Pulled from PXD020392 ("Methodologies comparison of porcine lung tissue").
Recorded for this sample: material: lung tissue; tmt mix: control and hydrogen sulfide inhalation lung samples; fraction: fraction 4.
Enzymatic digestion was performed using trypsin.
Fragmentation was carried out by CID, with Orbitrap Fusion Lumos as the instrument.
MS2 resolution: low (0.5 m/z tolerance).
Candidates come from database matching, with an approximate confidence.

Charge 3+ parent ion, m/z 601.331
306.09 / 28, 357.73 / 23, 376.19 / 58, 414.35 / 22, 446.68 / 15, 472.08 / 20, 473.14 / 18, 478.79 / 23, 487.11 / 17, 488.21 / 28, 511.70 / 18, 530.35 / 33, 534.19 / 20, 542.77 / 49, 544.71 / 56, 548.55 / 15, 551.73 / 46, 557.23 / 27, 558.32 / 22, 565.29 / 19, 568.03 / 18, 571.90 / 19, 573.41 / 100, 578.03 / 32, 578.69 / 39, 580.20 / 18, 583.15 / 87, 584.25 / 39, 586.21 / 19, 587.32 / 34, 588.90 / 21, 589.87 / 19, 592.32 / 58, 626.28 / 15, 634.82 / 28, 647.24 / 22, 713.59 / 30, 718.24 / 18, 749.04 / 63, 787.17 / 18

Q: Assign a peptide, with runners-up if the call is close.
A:
  (tmt)-LAHYLEQALLDMR (confidence 0.99)

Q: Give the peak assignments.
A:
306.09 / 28 y2, 357.73 / 23 b4++, 376.19 / 58 unknown, 414.35 / 22 b2 or b5++, 446.68 / 15 unknown, 472.08 / 20 unknown, 473.14 / 18 unknown, 478.79 / 23 b6++, 487.11 / 17 unknown, 488.21 / 28 y8++, 511.70 / 18 unknown, 530.35 / 33 unknown, 534.19 / 20 y4, 542.77 / 49 b7++, 544.71 / 56 y9++, 548.55 / 15 unknown, 551.73 / 46 unknown, 557.23 / 27 unknown, 558.32 / 22 unknown, 565.29 / 19 unknown, 568.03 / 18 unknown, 571.90 / 19 unknown, 573.41 / 100 unknown, 578.03 / 32 unknown, 578.69 / 39 b8++, 580.20 / 18 unknown, 583.15 / 87 unknown, 584.25 / 39 unknown, 586.21 / 19 unknown, 587.32 / 34 unknown, 588.90 / 21 unknown, 589.87 / 19 unknown, 592.32 / 58 unknown, 626.28 / 15 unknown, 634.82 / 28 b9++, 647.24 / 22 y5, 713.59 / 30 unknown, 718.24 / 18 y6, 749.04 / 63 b11++, 787.17 / 18 unknown

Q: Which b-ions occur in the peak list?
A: b4, b6, b7, b8, b9 and b11.

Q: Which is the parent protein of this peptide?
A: Carnitine O-acetyltransferase (CRAT, A0A287A2X3), residues 722 to 734 (shared; other genes: 5).

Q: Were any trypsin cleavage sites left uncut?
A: No missed sites.

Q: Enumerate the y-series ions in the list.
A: y2, y4, y5, y6, y8 and y9.